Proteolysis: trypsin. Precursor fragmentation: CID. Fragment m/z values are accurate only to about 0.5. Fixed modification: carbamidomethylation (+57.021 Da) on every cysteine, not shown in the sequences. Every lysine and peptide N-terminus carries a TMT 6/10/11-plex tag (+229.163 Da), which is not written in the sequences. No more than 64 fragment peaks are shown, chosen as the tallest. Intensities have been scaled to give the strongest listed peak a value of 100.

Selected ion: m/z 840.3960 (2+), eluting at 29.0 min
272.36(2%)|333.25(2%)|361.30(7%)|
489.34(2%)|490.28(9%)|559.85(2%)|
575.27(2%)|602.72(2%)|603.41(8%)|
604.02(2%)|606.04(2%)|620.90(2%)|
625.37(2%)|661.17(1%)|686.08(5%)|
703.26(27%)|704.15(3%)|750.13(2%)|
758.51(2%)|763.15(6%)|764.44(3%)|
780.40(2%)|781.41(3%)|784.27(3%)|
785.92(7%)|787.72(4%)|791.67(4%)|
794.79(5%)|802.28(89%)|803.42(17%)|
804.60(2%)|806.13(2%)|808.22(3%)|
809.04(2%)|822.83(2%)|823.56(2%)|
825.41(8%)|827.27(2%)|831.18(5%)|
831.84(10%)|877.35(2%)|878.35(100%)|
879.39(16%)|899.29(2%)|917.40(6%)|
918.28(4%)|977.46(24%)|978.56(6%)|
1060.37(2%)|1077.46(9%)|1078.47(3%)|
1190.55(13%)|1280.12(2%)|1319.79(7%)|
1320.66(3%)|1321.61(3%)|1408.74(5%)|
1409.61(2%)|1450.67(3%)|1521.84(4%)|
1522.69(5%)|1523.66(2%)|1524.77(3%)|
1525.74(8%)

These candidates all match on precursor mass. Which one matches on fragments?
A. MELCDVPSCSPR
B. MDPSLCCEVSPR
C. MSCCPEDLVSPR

Answer: A
The matched b and y ions number 16 for A, 6 for B and 6 for C.

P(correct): 0.99
Identified fragments: 361.30 -> b1; 490.28 -> b2; 603.41 -> b3; 703.26 -> y6; 704.15 -> y6 iso1; 784.27 -> y7-18; 802.28 -> y7; 803.42 -> y7 iso1; 878.35 -> b5; 879.39 -> b5 iso1; 917.40 -> y8; 918.28 -> y8 iso1; 977.46 -> b6; 978.56 -> b6 iso1; 1077.46 -> y9; 1078.47 -> y9 iso1; 1190.55 -> y10; 1408.74 -> b10; 1409.61 -> b10 iso1